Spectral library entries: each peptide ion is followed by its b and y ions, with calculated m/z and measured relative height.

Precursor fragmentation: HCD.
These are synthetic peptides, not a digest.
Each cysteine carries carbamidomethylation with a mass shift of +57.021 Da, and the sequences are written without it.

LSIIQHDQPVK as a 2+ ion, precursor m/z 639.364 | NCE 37
147.1128	970	y1
201.1234	896	b2
246.1812	190	y2
314.2074	325	b3
343.2340	840	y3
362.1928	137	y6++
404.2216	24	b7++
426.2221	27	y7++
427.2915	85	b4
468.2509	16	b8++
471.2926	293	y4
482.7642	164	y8++
516.7773	21	b9++
539.3062	108	y9++
582.8222	136	y10++
586.3195	496	y5
692.4090	72	b6
723.3784	999	y6
807.4359	290	b7
851.4370	519	y7
935.4945	427	b8
964.5211	783	y8
1032.5472	129	b9
1077.6051	176	y9
1164.6372	125	y10

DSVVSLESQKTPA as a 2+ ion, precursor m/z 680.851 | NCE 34
187.1077	999	y2
203.0663	89	b2
288.1554	63	y3
302.1347	219	b3
401.2031	79	b4
416.2504	46	y4
437.2375	4	y8++
488.2351	39	b5
544.3090	5	y5
601.3192	17	b6
631.3409	27	y6
730.3618	33	b7
760.3835	22	y7
817.3938	8	b8
873.4677	87	y8
945.4524	5	b9
960.4996	35	y9
1059.5681	17	y10
1073.5474	6	b10
1174.5950	107	b11

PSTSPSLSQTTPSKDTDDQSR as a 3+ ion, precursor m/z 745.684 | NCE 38
175.1190	695	y1
185.0921	999	b2
262.1510	95	y2
286.1397	174	b3
373.1718	184	b4
390.2096	679	y3
505.2365	458	y4
721.3111	518	y6
836.3381	256	y7
964.4330	140	y8
1051.4651	111	y9
1148.5178	651	y10
1249.5656	107	y11

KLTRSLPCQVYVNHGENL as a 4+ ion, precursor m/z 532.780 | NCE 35
132.1019	338	y1
242.1863	41	b2
246.1448	62	y2
350.2292	220	b6++
362.2026	21	b9+++
398.7556	261	b7++
478.7709	621	b8++
499.3351	34	b4
542.8002	999	b9++
566.3032	52	b14+++
585.3104	116	b15+++
586.3671	40	b5
592.3344	457	b10++
628.3246	144	b16+++
667.3388	87	y17+++
673.8661	92	b11++
683.3107	85	y6
699.4512	443	b6
723.4003	37	b12++
780.4218	65	b13++
782.3792	107	y7
941.9833	35	b16++
945.4424	142	y8
956.5346	100	b8
1044.5109	19	y9
1084.5931	72	b9
1183.6616	37	b10

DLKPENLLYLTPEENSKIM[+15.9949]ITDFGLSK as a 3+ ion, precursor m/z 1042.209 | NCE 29
147.1128	307	y1
229.1183	170	b2
234.1448	601	y2
347.2289	142	y3
357.2133	136	b3
404.2504	251	y4
462.2635	110	b8++
551.3188	729	y5
650.8610	123	b11++
666.3457	246	y6
678.3656	119	y12++
735.3871	111	y13++
767.3934	554	y7
799.9084	102	y14++
810.4356	272	b7
880.4775	286	y8
912.9561	999	y16++
923.5197	488	b8
963.4799	629	y17++
1020.0219	472	y18++
1027.5128	428	y9
1049.5570	223	b18++
1086.5830	203	b9
1101.5536	231	y19++
1158.0956	146	y20++
1199.6670	208	b10
1300.7147	315	b11
1384.7068	669	y24++
1824.9048	339	y16
1925.9525	101	y17

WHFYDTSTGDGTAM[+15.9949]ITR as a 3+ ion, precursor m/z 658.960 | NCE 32
175.1190	457	y1
276.1666	304	y2
304.1653	169	y5++
324.1455	960	b2
389.2507	359	y3
425.6796	77	b6++
471.2139	375	b3
536.2861	496	y4
607.3232	999	y5
634.2772	97	b4
708.3709	348	y6
749.3042	486	b5
765.3923	748	y7
850.3519	288	b6
850.3565	288	b15++
880.4193	355	y8
937.4407	648	y9
1038.4884	72	y10

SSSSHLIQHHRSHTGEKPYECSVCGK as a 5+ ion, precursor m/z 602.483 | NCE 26
175.0713	110	b2
364.1649	25	y3
489.2436	26	b9++
498.9151	29	b13+++
505.5587	17	y13+++
550.2654	51	y5
580.2556	36	y15+++
599.2784	999	b6
632.2893	43	y16+++
677.9756	105	y17+++
723.6619	76	y18+++
766.3481	35	y19+++
767.0369	23	b20+++
804.0428	21	y20+++
882.4139	23	b23+++

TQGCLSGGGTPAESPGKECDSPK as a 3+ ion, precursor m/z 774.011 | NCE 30
230.1135	773	b2
244.1656	197	y2
287.1350	175	b3
331.1976	232	y3
447.1656	156	b4
509.2371	153	y9++
552.7531	101	y10++
560.2497	63	b5
606.2552	49	y5
647.2817	34	b6
701.3194	685	y13++
735.2978	81	y6
751.8432	83	y14++
780.3539	70	y15++
808.8647	160	y16++
837.3754	654	y17++
863.3928	47	y7
880.8914	999	y18++
919.3938	35	b10
920.4142	89	y8
937.4335	363	y19++
1017.4488	485	y20++
1017.4670	485	y9
1045.9595	813	y21++
1104.4990	221	y10
1233.5416	94	y11
1304.5787	44	y12
1401.6315	357	y13